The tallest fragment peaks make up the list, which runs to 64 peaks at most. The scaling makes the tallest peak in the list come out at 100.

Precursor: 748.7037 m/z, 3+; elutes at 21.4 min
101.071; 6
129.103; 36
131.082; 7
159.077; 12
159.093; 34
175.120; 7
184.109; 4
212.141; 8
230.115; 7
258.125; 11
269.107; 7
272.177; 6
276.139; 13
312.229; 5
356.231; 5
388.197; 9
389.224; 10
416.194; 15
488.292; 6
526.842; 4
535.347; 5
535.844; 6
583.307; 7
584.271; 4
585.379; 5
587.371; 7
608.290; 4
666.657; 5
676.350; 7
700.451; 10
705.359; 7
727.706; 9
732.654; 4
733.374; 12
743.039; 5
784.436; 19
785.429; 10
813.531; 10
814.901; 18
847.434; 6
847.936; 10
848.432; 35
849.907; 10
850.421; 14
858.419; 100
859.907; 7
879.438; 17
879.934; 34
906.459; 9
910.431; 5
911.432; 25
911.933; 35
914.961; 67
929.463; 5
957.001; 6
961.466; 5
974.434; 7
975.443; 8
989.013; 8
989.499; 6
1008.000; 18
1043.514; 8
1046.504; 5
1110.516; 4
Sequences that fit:
* SAAWISYNGEHLGQGRENVR - 90%
Molecular formula: C96H146N32O31; Calculated mass: 2243.0832 Da; Error: +2.7 ppm; Cleavages seen: 8 of 19; Precursor neutral mass: 2243.089 Da; Stretches of unproven order: S1-A2, G9-V19
Ions assigned:
101.071; 6 immonium Q
129.103; 36 ?
131.082; 7 a2
159.077; 12 b2
159.093; 34 immonium W
175.120; 7 y1
184.109; 4 ?
212.141; 8 ?
230.115; 7 b3
258.125; 11 int. AW
269.107; 7 ?
272.177; 6 ?
276.139; 13 ?
312.229; 5 ?
356.231; 5 ?
388.197; 9 a4
389.224; 10 ?
416.194; 15 b4
488.292; 6 ?
526.842; 4 ?
535.347; 5 ?
535.844; 6 ?
583.307; 7 ?
584.271; 4 ?
585.379; 5 ?
587.371; 7 ?
608.290; 4 ?
666.657; 5 ?
676.350; 7 y12²⁺
700.451; 10 ?
705.359; 7 ?
727.706; 9 ?
732.654; 4 ?
733.374; 12 y13²⁺
743.039; 5 precursor-NH3³⁺
784.436; 19 ?
785.429; 10 ?
813.531; 10 ?
814.901; 18 y14²⁺
847.434; 6 ?
847.936; 10 ?
848.432; 35 ?
849.907; 10 y15-NH3²⁺
850.421; 14 ?
858.419; 100 y15²⁺
859.907; 7 ?
879.438; 17 ?
879.934; 34 ?
906.459; 9 y16-NH3²⁺
910.431; 5 ?
911.432; 25 ?
911.933; 35 ?
914.961; 67 y16²⁺
929.463; 5 ?
957.001; 6 ?
961.466; 5 ?
974.434; 7 ?
975.443; 8 ?
989.013; 8 ?
989.499; 6 ?
1008.000; 18 y17²⁺
1043.514; 8 y18²⁺
1046.504; 5 ?
1110.516; 4 ?

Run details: Taxon: Desulfofundulus sp. TPOSR. The sample: strain: TPOSR (DSM 110707); genome: GCF_011393055.1; material: cells; treatment: lactate (20 mM) as electron donor; time: mid-exponential phase. Digestion enzyme: trypsin. Spectra were acquired by HCD fragmentation; the instrument was Orbitrap Exploris 480.